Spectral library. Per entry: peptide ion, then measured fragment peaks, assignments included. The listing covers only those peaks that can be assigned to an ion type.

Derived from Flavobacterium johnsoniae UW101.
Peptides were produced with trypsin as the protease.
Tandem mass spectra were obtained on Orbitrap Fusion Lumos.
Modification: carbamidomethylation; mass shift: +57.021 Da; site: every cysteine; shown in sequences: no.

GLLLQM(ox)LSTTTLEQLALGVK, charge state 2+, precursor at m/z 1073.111
171.112 38 b2
199.179 18 LL-CO internal
227.174 14 LL internal
233.131 11 M(ox)L-CO internal
242.149 44 LQ internal
246.179 14 y2
258.107 9 EQ internal
261.125 15 M(ox)L internal
276.100 12 QM(ox) internal
284.195 100 b3
303.201 40 y3
355.232 14 LLQ internal
369.284 11 a4
371.191 8 LEQ internal
389.183 25 LQM(ox) internal
397.278 13 b4
416.284 43 y4
445.229 7 TTLE internal
487.322 46 y5
600.405 31 y6
608.372 10 b6-CH4SO
711.437 10 y7-NH3
728.463 20 y7
857.504 31 y8
970.588 19 y9
1172.677 27 y11
1273.727 18 y12
1360.762 38 y13
1361.760 54 y13 iso1
1473.840 20 y14
1474.843 23 y14 iso1
1556.883 13 y15-CH4SO
1557.887 15 y15-CH4SO iso1
Reliability: confident, 99%

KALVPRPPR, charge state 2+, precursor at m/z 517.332
112.086 11 immonium R-NH3
175.118 85 y1
183.112 14 b2-NH3
200.138 13 b2
254.160 14 y2-H2O
295.211 10 b3-H2O
311.691 18 y5++
313.222 13 b3
369.222 29 y3
384.294 22 a4
412.289 40 b4
417.768 12 y7++
453.285 49 y8++
508.820 57 parent-NH3++
605.349 100 y5-NH3
622.375 100 y5
665.440 20 b6
704.410 23 y6-NH3
721.443 21 y6
817.499 28 y7-NH3
834.526 29 y7
888.535 30 y8-NH3
905.558 22 y8
Reliability: confident, 99%